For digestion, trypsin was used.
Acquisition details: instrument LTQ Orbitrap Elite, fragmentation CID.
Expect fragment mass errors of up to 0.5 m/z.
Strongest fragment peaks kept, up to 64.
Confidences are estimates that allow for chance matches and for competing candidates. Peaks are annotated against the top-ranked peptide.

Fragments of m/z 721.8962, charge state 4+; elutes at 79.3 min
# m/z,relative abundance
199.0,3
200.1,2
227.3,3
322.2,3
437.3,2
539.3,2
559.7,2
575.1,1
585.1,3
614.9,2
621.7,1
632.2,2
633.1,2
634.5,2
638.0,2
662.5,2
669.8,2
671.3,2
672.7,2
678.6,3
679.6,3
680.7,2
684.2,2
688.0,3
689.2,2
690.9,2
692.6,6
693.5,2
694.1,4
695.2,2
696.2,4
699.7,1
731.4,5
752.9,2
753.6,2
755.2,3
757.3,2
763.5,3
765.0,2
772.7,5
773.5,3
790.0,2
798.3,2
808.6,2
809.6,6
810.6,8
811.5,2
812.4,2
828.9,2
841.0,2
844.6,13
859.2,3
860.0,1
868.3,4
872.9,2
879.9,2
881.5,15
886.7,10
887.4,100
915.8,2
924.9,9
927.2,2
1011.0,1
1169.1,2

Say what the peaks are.
322.2  y2 +FR
437.3  y3 +D
694.1  y6 +AAD
809.6  y14²⁺
859.2  y15²⁺ +V
886.7  y24³⁺
924.9  y25³⁺ +L
227.3  b2 +IL
634.5  b12²⁺
881.5  b9-H2O
199.0  a2

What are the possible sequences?
ILGATIENSRIVLQIDNARLAADDFR [very high]

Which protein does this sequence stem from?
Keratin, type I cytoskeletal 19 (KRT19, P08727), residues 141 to 166.

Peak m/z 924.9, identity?
At m/z 924.9: y25³⁺, corresponding to the last 25 residues (LGATIENSRIVLQIDNARLAADDFR), charge 3+.